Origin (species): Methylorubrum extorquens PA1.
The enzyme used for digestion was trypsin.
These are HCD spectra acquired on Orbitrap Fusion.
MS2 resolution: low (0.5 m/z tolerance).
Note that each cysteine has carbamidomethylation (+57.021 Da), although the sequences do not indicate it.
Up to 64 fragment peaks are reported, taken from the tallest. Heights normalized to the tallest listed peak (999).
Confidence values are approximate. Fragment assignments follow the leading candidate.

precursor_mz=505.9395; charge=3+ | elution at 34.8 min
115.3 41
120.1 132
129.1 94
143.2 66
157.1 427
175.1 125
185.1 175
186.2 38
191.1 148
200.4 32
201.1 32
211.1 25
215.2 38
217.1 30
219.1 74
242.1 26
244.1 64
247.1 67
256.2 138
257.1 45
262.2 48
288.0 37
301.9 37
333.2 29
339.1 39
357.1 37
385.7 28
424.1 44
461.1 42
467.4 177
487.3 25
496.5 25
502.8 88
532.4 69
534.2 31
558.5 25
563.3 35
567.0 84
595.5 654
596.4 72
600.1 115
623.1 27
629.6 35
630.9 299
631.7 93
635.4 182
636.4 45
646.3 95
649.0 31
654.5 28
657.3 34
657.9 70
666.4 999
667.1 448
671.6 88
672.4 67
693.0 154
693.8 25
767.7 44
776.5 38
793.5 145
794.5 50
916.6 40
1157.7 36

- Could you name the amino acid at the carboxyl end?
  Residue: arginine (R).

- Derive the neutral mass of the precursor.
  The neutral mass is 1514.797 Da, from (m/z − 1.00728) × 3.

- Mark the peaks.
  - 175.1: y1 +R
- 467.4: y8++
- 502.8: y9++ +A
- 567.0: y10++ +Q
- 595.5: y11++ +G
- 630.9: y12++ +A
- 666.4: y13++ +A
- 185.1: b2 +AI
- 256.2: b3 +A
- 671.6: b14++
- 157.1: a2 or y1-H2O
- 120.1: immonium F

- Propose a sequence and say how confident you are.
  AIAAGQAPFVSRGDR - 99%

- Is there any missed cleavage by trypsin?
  No cut occurred after R12, so the count is 1.

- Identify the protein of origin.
  Molybdate or tungstate transport (modB, A0A2N9AQE1), residues 132 to 146; it is shared, with other genes numbering 2.

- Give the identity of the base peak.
  m/z 666.4: y13++, the last 13 residues (AAGQAPFVSRGDR), charge 2+.

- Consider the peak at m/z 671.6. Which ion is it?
  m/z 671.6 is b14++: the first 14 residues (AIAAGQAPFVSRGD), charge 2+.